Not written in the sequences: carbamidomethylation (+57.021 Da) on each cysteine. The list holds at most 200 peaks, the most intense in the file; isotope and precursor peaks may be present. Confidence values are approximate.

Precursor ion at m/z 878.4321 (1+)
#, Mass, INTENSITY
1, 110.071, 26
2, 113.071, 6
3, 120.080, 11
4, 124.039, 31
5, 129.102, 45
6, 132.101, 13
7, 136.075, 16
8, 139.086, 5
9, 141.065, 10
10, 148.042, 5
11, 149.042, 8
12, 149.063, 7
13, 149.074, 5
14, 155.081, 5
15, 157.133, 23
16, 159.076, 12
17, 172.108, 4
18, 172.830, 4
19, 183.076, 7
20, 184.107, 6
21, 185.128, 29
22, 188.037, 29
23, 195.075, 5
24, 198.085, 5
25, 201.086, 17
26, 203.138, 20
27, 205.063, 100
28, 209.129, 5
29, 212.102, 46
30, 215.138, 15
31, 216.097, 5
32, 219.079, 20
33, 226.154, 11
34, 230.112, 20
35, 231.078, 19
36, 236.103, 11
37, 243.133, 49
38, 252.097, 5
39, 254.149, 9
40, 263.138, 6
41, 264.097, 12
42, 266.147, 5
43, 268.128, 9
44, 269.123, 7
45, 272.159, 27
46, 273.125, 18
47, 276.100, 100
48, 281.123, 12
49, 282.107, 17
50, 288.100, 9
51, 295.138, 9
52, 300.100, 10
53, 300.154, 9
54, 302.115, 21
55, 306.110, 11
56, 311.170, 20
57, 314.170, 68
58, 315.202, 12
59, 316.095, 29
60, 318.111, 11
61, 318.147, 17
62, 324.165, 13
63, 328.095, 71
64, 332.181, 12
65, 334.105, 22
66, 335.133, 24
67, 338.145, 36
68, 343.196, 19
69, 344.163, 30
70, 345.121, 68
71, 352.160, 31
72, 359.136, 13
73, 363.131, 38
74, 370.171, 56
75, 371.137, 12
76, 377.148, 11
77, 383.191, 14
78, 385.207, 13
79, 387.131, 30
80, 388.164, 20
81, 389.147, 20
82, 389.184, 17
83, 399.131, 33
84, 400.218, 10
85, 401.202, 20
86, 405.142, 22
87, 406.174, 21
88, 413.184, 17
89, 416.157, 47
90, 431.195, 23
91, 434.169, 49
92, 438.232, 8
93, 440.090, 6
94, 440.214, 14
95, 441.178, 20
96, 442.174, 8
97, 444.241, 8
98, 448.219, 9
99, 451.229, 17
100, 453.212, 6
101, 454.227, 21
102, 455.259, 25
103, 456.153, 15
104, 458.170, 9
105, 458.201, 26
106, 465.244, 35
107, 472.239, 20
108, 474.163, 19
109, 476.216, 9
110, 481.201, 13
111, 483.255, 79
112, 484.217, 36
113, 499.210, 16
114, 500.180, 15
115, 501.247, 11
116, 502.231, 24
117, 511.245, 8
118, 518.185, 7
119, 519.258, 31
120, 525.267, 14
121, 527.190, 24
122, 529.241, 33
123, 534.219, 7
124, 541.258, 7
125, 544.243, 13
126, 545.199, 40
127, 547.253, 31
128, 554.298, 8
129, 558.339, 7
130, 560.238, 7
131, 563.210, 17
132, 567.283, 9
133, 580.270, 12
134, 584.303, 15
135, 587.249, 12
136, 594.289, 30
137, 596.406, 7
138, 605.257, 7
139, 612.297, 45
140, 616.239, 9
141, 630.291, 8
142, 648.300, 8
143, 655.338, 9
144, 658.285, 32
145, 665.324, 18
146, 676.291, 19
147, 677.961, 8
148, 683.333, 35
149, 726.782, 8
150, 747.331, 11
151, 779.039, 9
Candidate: GM[+15.9949]ASALEAL
Assignment confidence: 99%
Mods: oxidation on M2
Molecular formula: C36H63N9O14S
Error: +3.8 ppm
Share of listed intensity explained: 39%
Bonds covered: 7 of 8
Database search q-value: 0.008
Protein match: Vasodilator-stimulated phosphoprotein (VASP, P50552)
Protein positions: 105-113
Ions assigned:
| m/z | ion |
|---|---|
| 132.101 | y1 |
| 141.065 | b2-CH4SO |
| 185.128 | y2-H2O |
| 203.138 | y2 |
| 205.063 | b2 |
| 212.102 | b3-CH4SO |
| 230.112 | int ASA |
| 254.149 | int SAL-H2O |
| 272.159 | int SAL |
| 276.100 | b3 |
| 288.100 | int M[+15.9949]AS-H2O |
| 306.110 | int M[+15.9949]AS |
| 314.170 | y3-H2O |
| 332.181 | y3 |
| 343.196 | int ASAL |
| 345.121 | b4-H2O |
| 363.131 | b4 |
| 370.171 | b5-CH4SO |
| 377.148 | int M[+15.9949]ASA |
| 385.207 | int ALEA |
| 401.202 | int SALE |
| 406.174 | a5 |
| 416.157 | b5-H2O |
| 434.169 | b5 |
| 483.255 | b6-CH4SO |
| 519.258 | a6 |
| 529.241 | b6-H2O |
| 547.253 | b6 |
| 612.297 | b7-CH4SO |
| 648.300 | a7 |
| 658.285 | b7-H2O |
| 676.291 | b7 |
| 683.333 | b8-CH4SO |
| 747.331 | b8 |

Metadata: PMA-differentiated THP-1 cells infected with BCG-GFP; lysis, immunoprecipitation with W6/32 (HLA class I), acid elution, RP-HPLC cleanup into two pooled fractions (odd/even); nanoLC-MS/MS on Orbitrap Fusion Lumos, HCD, searched with no enzyme specificity. Sample conditions: organism: Homo sapiens infected with Mycobacterium bovis BCG; strain: THP-1; material: macrophage-like cells (PMA-differentiated); treatment: infection with BCG-GFP; extract: HLA class I-bound peptides (W6/32 immunoprecipitation); fraction: pooled even HPLC fractions. The peptides under study were measured in the absence of a protease digestion step. The mass spectrometer was Orbitrap Fusion Lumos.